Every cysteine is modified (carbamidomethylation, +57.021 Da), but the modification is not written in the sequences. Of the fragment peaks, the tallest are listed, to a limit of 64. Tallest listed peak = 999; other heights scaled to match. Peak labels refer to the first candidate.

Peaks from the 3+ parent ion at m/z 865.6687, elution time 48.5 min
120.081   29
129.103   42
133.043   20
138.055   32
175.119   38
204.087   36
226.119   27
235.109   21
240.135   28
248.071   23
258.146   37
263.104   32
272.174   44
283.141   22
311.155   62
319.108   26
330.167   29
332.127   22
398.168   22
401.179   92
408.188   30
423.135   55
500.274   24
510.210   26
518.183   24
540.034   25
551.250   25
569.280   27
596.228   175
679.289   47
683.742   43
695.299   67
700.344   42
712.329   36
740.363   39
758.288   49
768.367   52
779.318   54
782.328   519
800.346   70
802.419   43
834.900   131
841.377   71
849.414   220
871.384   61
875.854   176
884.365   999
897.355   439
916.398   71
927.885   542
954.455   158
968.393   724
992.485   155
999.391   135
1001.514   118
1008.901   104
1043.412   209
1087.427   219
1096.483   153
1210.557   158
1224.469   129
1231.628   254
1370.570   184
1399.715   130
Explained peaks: 120.081 immonium F, 133.043 immonium C(cam), 175.119 y1, 235.109 a2, 248.071 int(CS), 263.104 b2, 283.141 int(PNA), 319.108 int(CSA), 398.168 int(PNAD), 423.135 b3, 596.228 y4, 695.299 y5, 782.328 y6, 875.854 y15-NH3^2, 884.365 y15^2, 897.355 y7, 927.885 y16^2, 968.393 y8, 999.391 y17-NH3^2, 1043.412 y18^2, 1096.483 y9, 1224.469 y21^2, 1370.570 y11
Best candidate: FDCSACSPNADCNKADSVCTCR [99%]
Modifications: only the fixed ones
Elemental formula: C98H155N33O40S5
Monoisotopic mass: 2593.9713 Da
Explained intensity: 62%
Backbone bonds with an ion: 14 of 21
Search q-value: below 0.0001
Protein match: Microneme protein MIC12 (BN1205_109190, B9QP44)
Protein positions: 187-208
Species: Toxoplasma gondii
Order not fixed by the main ion series: A5-C6, P8-D11, C12-N13, C19-C21

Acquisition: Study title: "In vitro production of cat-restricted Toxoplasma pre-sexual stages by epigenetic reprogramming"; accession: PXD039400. Species in the dataset: Homo sapiens and Toxoplasma gondii RH. Sample details: strain: RH AP2XII-1 mAID / AP2XI-2 mAID; material: infected human foreskin fibroblast cells; genotype: AP2XII-1 and AP2XI-2 conditional double knockdown (auxin-inducible degron); treatment: indole-3-acetic acid (AP2 depletion); time: 48 h; medium: DMEM with 10% fetal bovine serum. Digested with trypsin. Spectra were acquired on Q Exactive HF.